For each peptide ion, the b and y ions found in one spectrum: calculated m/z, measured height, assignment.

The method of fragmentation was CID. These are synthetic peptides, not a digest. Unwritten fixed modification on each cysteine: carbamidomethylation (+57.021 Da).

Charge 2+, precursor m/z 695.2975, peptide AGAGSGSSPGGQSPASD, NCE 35
200.1030 1 b3+
221.0768 8 y2+
257.1244 1 b4+
292.1139 1 y3+
344.1565 2 b5+
389.1667 37 y4+
401.1779 1 b6+
476.1987 35 y5+
488.2100 7 b7+
575.2420 42 b8+
604.2573 2 y6+
661.2787 6 y7+
672.2947 1 b9+
718.3002 2 y8+
729.3162 5 b10+
786.3376 2 b11+
815.3530 100 y9+
902.3850 18 y10+
914.3962 37 b12+
989.4171 2 y11+
1001.4283 51 b13+
1046.4385 5 y12+
1098.4811 1 b14+
1133.4706 2 y13+
1169.5182 26 b15+
1190.4919 3 y14+
1256.5502 1 b16+
1261.5292 1 y15+

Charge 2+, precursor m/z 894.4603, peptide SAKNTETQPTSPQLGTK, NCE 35
287.1714 1 b3+
305.1819 3 y3+
401.2143 4 b4+
416.2322 1 y8++
418.2660 4 y4+
430.7090 1 b8++
479.2354 1 b9++
502.2620 4 b5+
528.7878 1 y10++
546.3246 1 y5+
573.2753 1 b11++
579.3117 1 y11++
631.3046 8 b6+
643.3774 28 y6+
694.3568 1 y13++
730.4094 12 y7+
732.3522 6 b7+
742.3730 1 b14++
751.3783 1 y14++
815.4258 16 y15++
821.4076 2 b16++
831.4570 5 y8+
850.9443 2 y16++
860.4108 36 b8+
928.5098 100 y9+
957.4636 1 b9+
1056.5684 7 y10+
1058.5112 4 b10+
1145.5433 12 b11+
1157.6161 27 y11+
1242.5961 1 b12+
1286.6587 10 y12+
1370.6547 4 b13+
1387.7063 9 y13+
1483.7388 6 b14+
1501.7493 10 y14+
1540.7601 1 b15+
1641.8079 2 b16+

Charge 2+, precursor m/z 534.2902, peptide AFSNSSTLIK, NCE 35
219.1128 21 b2+
260.1969 4 y2+
306.1448 6 b3+
373.2809 2 y3+
381.7214 1 y7++
420.1878 2 b4+
425.2375 6 y8++
474.3286 4 y4+
498.7717 7 y9++
507.2198 4 b5+
561.3607 10 y5+
594.2518 1 b6+
648.3926 12 y6+
695.2995 1 b7+
762.4356 14 y7+
808.3835 3 b8+
849.4677 100 y8+
921.4677 12 b9+
996.5360 1 y9+

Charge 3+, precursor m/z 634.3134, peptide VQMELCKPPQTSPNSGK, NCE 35
204.1343 1 y2+
228.1343 7 b2+
291.1663 1 y3+
345.6745 1 y7++
359.1747 2 b3+
409.7038 1 y8++
445.2172 1 b7++
458.2302 1 y9++
488.2173 2 b4+
493.7435 1 b8++
502.2620 1 y5+
506.7565 6 y10++
542.2699 1 b9++
570.8040 6 y11++
589.2940 1 y6+
601.3014 6 b5+
606.2992 1 b10++
650.8193 12 y12++
656.8231 1 b11++
690.3417 1 y7+
700.3391 1 b12++
707.3614 17 y13++
748.8654 1 b13++
761.3320 1 b6+
771.8827 20 y14++
818.4003 1 y8+
837.4029 100 y15++
849.4029 1 b15++
877.9136 1 b16++
889.4270 1 b7+
901.4322 1 y16++
915.4531 1 y9+
986.4798 1 b8+
1012.5058 3 y10+
1083.5326 1 b9+
1140.6007 1 y11+
1211.5912 1 b10+
1300.6315 1 y12+
1399.6708 1 b12+

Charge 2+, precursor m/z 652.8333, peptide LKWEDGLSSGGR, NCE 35
232.1404 1 y2+
242.1863 13 b2+
289.1619 1 y3+
317.1694 1 y7++
365.1819 1 b6++
374.6828 1 y8++
376.1939 6 y4+
421.7240 1 b7++
428.2656 13 b3+
439.2041 1 y9++
463.2259 16 y5+
465.2400 1 b8++
532.2438 4 y10++
537.2667 1 b10++
557.3082 6 b4+
576.3100 4 y6+
596.2913 26 y11++
633.3315 64 y7+
672.3351 32 b5+
729.3566 1 b6+
748.3584 27 y8+
842.4407 7 b7+
877.4010 32 y9+
929.4727 3 b8+
1016.5048 1 b9+
1063.4803 100 y10+
1073.5262 1 b10+
1130.5476 1 b11+
1191.5753 1 y11+

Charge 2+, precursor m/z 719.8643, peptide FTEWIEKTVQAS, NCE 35
249.1234 2 b2+
305.1456 13 y3+
317.1819 1 y6++
378.1660 10 b3+
404.2140 5 y4+
438.2453 1 y8++
467.7371 1 b7++
505.2617 6 y5+
518.2609 5 b8++
531.2849 3 y9++
564.2453 21 b4+
567.7951 10 b9++
595.8062 10 y10++
631.8244 88 b10++
633.3566 38 y6+
646.3301 9 y11++
667.3430 100 b11++
677.3293 37 b5+
762.3992 50 y7+
806.3719 30 b6+
875.4833 35 y8+
934.4669 10 b7+
1035.5145 15 b8+
1061.5626 16 y9+
1134.5830 57 b9+
1190.6052 8 y10+
1262.6416 25 b10+
1291.6528 1 y11+
1333.6787 1 b11+

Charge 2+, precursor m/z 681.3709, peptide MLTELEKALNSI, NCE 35
219.1339 12 y2+
245.1318 12 b2+
323.2001 1 y6++
333.1768 27 y3+
346.1795 8 b3+
423.2255 3 b7++
444.2635 1 y8++
446.2609 10 y4+
458.7440 3 b8++
475.2221 10 b4+
515.2861 6 b9++
517.2980 14 y5+
559.3086 45 y10++
572.3076 18 b10++
588.3062 17 b5+
615.8235 100 b11++
615.8506 100 y11++
645.3930 33 y6+
717.3488 18 b6+
774.4356 39 y7+
845.4437 13 b7+
887.5197 20 y8+
916.4808 19 b8+
1016.5623 11 y9+
1029.5649 91 b9+
1117.6100 29 y10+
1143.6078 34 b10+
1230.6399 6 b11+
1230.6940 6 y11+

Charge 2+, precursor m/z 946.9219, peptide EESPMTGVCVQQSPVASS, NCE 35
346.1245 3 b3+
363.1874 1 y4+
443.1772 1 b4+
460.2402 8 y5+
547.2722 10 y6+
574.2177 9 b5+
675.2654 16 b6+
675.3308 16 y7+
732.2869 4 b7+
803.3893 35 y8+
831.3553 100 b8+
902.4578 18 y9+
991.3859 8 b9+
1062.4884 92 y10+
1090.4543 36 b10+
1161.5569 4 y11+
1218.5129 29 b11+
1218.5784 29 y12+
1319.6260 17 y13+
1346.5715 24 b12+
1433.6035 16 b13+
1450.6665 1 y14+
1530.6562 1 b14+
1547.7192 7 y15+
1629.7247 18 b15+
1634.7512 1 y16+
1700.7618 1 b16+